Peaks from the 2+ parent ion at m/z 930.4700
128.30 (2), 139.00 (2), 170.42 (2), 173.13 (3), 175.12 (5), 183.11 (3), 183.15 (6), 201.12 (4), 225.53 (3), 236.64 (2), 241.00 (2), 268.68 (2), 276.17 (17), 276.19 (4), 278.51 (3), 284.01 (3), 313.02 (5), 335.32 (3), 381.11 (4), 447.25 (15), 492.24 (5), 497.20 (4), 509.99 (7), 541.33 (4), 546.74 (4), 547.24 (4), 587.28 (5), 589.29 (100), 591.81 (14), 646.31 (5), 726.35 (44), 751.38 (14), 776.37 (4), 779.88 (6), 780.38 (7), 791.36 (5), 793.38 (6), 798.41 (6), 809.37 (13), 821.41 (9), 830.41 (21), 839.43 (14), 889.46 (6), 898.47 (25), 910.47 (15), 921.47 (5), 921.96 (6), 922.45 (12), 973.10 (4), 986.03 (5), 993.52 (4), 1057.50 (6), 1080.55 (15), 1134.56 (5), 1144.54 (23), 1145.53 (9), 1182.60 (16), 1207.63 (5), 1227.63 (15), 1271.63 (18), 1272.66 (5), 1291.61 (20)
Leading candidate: VTTGPIFSM(ox)ALHPSETR, probability 99%
Mods: oxidation on M9 | Elemental formula: C81H130N22O26S | Calculated mass: 1858.9247 Da | From protein: WD repeat-containing protein 76 (WDR76, Q9H967) | Residues: 311-327 | Taxon: Homo sapiens | Observed mass: 1858.925 Da
Fragment assignments: 173.13 a2, 175.12 y1, 183.11 b2-H2O, 201.12 b2, 276.17 y2, 492.24 y4, 589.29 y5, 646.31 y11^2, 726.35 y6, 751.38 y13^2, 779.88 y14^2, 780.38 y14^2 M+1, 798.41 y15-CH4SO^2, 821.41 y7-H2O, 830.41 y15^2, 839.43 y7, 898.47 p-CH4SO^2, 910.47 y8, 921.47 p-H2O^2, 921.96 p-NH3^2, 922.45 p-NH3^2 M+1, 1057.50 y9, 1134.56 b11, 1144.54 y10, 1207.63 b12-CH4SO, 1271.63 b12, 1291.61 y11

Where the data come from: The sample material stems from Homo sapiens. Cleavage enzyme: trypsin. MS/MS fragmentation: HCD.